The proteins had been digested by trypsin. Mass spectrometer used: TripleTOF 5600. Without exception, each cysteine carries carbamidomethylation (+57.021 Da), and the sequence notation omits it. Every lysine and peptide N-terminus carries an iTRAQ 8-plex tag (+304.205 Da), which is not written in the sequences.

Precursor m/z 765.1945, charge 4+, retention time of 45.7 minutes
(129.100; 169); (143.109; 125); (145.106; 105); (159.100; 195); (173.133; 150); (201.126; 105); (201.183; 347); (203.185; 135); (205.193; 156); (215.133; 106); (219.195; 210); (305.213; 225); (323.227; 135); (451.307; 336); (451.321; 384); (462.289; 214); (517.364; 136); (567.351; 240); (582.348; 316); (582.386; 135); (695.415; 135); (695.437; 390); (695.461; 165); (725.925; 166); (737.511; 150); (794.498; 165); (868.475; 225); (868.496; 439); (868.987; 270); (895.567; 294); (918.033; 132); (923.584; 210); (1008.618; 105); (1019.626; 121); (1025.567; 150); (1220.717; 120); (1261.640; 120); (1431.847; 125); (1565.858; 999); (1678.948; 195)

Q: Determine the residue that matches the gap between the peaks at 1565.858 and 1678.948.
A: The interval measures 113.090 and matches leucine or isoleucine (L/I), residue mass 113.084.

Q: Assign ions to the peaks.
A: y_1 at 451.321, y_2 at 582.348, y_3 at 695.437, y_4 at 794.498, y_5 at 895.567, y_14 2+ at 868.987, b_1 at 737.511, b_3 at 923.584, b_3 2+ at 462.289, b_5 2+ at 567.351, b_8 2+ at 725.925, b_9 at 1565.858, b_10 at 1678.948, b_11 2+ at 868.496, b_12 2+ at 918.033, b_15 2+ at 1025.567, tag ion at 305.213

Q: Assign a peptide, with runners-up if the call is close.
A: KGEPISTEDLGVSGALTVLMK (confident)